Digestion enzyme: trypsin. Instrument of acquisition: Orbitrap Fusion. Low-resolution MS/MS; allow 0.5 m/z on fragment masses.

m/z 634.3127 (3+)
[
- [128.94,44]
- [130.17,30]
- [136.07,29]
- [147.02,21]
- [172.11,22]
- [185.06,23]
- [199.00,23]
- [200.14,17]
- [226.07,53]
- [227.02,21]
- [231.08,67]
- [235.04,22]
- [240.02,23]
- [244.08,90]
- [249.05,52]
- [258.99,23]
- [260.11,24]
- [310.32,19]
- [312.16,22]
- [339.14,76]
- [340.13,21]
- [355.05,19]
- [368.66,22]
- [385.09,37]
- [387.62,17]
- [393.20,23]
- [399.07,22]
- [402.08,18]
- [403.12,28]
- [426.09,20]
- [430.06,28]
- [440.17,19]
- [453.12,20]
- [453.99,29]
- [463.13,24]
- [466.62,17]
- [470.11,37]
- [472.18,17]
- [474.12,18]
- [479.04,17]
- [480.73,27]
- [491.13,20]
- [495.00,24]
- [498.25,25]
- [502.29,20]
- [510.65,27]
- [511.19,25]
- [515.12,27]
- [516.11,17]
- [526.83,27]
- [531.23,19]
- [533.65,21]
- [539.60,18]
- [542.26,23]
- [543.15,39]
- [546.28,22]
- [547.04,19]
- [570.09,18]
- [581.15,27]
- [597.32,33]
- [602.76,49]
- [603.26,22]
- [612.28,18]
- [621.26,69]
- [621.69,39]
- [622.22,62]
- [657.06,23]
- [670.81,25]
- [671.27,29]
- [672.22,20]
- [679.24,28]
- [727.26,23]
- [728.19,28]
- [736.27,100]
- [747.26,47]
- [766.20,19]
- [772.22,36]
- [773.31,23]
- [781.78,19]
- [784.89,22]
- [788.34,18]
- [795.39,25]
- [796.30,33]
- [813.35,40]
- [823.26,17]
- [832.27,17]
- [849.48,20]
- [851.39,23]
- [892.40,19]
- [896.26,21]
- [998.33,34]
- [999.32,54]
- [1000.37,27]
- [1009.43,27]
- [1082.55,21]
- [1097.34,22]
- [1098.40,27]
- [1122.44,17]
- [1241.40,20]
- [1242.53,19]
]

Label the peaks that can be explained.
147.02 = y1; 226.07 = y2-H2O; 244.08 = y2; 249.05 = a2; 470.11 = y4; 491.13 = y8^2; 621.26 = y10^2; 670.81 = y11^2; 813.35 = y14^2; 851.39 = y7; 1241.40 = y10; 1242.53 = y10+i

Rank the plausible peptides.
{"EFGNLVC[+57.0215]TERPQPEPK": 0.99}

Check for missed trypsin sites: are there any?
None were missed.